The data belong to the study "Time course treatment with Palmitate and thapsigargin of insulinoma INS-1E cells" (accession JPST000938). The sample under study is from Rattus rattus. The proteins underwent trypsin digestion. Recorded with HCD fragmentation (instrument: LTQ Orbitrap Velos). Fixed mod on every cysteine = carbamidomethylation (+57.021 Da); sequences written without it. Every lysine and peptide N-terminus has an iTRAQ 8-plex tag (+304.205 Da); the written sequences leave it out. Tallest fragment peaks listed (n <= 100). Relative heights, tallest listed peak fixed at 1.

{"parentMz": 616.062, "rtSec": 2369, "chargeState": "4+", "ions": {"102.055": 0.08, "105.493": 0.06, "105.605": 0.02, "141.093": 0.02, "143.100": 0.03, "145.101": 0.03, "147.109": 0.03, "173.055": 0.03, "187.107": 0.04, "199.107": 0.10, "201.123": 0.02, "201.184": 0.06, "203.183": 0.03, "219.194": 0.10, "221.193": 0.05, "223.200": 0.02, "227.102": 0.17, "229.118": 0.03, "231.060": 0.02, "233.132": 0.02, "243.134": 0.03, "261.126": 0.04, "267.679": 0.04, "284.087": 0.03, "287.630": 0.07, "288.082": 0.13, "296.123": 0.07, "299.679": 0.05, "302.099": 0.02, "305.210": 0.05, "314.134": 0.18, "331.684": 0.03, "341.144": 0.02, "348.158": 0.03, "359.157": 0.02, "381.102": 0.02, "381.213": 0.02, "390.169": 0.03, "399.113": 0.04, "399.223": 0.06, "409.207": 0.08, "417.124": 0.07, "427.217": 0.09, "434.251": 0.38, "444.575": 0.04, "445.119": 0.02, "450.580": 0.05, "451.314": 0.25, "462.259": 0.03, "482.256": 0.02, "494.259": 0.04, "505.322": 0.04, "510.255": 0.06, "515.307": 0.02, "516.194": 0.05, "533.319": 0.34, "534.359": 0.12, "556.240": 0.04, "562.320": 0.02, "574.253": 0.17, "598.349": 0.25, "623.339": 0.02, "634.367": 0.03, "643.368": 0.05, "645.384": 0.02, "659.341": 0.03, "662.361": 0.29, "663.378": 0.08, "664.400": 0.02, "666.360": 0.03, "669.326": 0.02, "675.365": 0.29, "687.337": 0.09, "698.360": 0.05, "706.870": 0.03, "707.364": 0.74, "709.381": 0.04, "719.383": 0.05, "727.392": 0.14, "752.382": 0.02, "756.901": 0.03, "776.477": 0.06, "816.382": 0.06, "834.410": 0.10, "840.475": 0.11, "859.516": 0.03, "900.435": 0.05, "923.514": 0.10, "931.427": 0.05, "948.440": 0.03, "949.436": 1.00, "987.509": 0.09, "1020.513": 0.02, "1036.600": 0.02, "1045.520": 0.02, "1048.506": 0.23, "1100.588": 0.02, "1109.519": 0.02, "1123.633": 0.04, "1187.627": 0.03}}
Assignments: 451.314 is y1 +K; 598.349 is y2 +M(+15.99); 299.679 is y2++; 727.392 is y3 +E; 840.475 is y4 +L; 987.509 is y5 +M(+15.99); 494.259 is y5++; 1100.588 is y6 +I; 1187.627 is y7 +S; 707.364 is y9++ +PE; 756.901 is y10++ +V; 900.435 is y13++ +GDD; 434.251 is b1 +E; 533.319 is b2 +V; 662.361 is b3 +E; 719.383 is b4 +G; 834.410 is b5 +D; 949.436 is b6 +D; 1048.506 is b7 +V; 534.359 is y2-CH4SO; 267.679 is y2-CH4SO++; 709.381 is y3-H2O; 776.477 is y4-CH4SO; 923.514 is y5-CH4SO; 462.259 is y5-CH4SO++; 1036.600 is y6-CH4SO; 1123.633 is y7-CH4SO; 675.365 is y9-CH4SO++; 698.360 is y9-H2O++; 515.307 is b2-H2O; 931.427 is b6-H2O; 505.322 is a2; 634.367 is a3; 1020.513 is a7; 173.055 is internal GD; 199.107 is internal PE-CO; 201.123 is internal SI; 227.102 is internal PE; 229.118 is internal VE; 231.060 is internal DD; 233.132 is internal IM(+15.99)-CO; 243.134 is internal LE; 261.126 is internal IM(+15.99); 284.087 is internal EGD-H2O; 288.082 is internal GDD; 296.123 is internal PES-H2O; 302.099 is internal EGD; 314.134 is internal PES; 348.158 is internal SIM(+15.99); 390.169 is internal M(+15.99)LE; 417.124 is internal EGDD; 427.217 is internal PESI; 574.253 is internal PESIM(+15.99); 687.337 is internal PESIM(+15.99)L; 102.055 is immonium E; 305.210 is whole tag
Peptide: EVEGDDVPESIM(+15.99)LEM(+15.99)K (confident)
Modifications: oxidation on M12 and oxidation on M15 | Formula: C90[13C]14H173N23[15N]2O38S2 | Share of listed intensity explained: 80% | Cleavages seen: 14 of 15 | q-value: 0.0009 | Source protein: Heterogeneous nuclear ribonucleoprotein U-like protein 2 (Hnrnpul2, A6HZV0) | Precursor neutral mass: 2460.219 Da